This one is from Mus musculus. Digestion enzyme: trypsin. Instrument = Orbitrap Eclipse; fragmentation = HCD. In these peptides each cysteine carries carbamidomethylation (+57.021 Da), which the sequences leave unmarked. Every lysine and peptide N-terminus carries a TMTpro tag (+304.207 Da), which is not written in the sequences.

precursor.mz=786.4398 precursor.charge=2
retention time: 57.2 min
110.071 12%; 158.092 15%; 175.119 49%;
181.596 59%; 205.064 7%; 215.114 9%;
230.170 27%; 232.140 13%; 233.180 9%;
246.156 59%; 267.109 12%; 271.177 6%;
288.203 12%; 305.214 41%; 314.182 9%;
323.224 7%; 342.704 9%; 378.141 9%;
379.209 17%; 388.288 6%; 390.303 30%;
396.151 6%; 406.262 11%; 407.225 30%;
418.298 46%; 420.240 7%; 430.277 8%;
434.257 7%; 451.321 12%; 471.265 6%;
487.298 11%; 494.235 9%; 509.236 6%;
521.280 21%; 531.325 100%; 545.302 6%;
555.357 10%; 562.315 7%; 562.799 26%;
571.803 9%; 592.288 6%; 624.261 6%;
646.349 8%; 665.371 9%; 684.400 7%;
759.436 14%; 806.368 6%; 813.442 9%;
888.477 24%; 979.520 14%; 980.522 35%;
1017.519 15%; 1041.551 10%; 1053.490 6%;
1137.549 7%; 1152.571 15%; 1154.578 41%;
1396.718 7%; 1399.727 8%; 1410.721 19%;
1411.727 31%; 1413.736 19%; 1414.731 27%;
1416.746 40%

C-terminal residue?
Arginine, i.e. R.

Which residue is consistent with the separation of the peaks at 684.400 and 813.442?
The gap equals 129.042 and corresponds to glutamate (E), which has a residue mass of 129.043.

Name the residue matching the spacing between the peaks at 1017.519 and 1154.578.
gap=137.059; residue=histidine (H); residue mass=137.059

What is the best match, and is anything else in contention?
IHEELDTVVGR
Assignment confidence: 0.99

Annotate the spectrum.
imm(H) at 110.071, y1-NH3+ at 158.092, y1+ at 175.119, y2-NH3+ at 215.114, y2+ at 232.140, int. HE at 267.109, intact tag at 305.214, y3-NH3+ at 314.182, int. HEE-H2O at 378.141, a1+ at 390.303, int. HEE at 396.151, b1+ at 418.298, y4+ at 430.277, int. HEEL at 509.236, b6++ at 521.280, y5+ at 531.325, b2+ at 555.357, b7-H2O++ at 562.799, b7++ at 571.803, y6+ at 646.349, b3+ at 684.400, y7+ at 759.436, b4+ at 813.442, y8+ at 888.477, y9+ at 1017.519, b6+ at 1041.551, y10-NH3+ at 1137.549, y10+ at 1154.578

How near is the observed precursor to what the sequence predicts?
Using the theoretical m/z of 786.4393, one obtains an error of +0.7 ppm.

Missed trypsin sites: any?
Missed sites: 0.

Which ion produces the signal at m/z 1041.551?
Peak m/z 1041.551 -> b6+: the first 6 residues (IHEELD), charge 1+.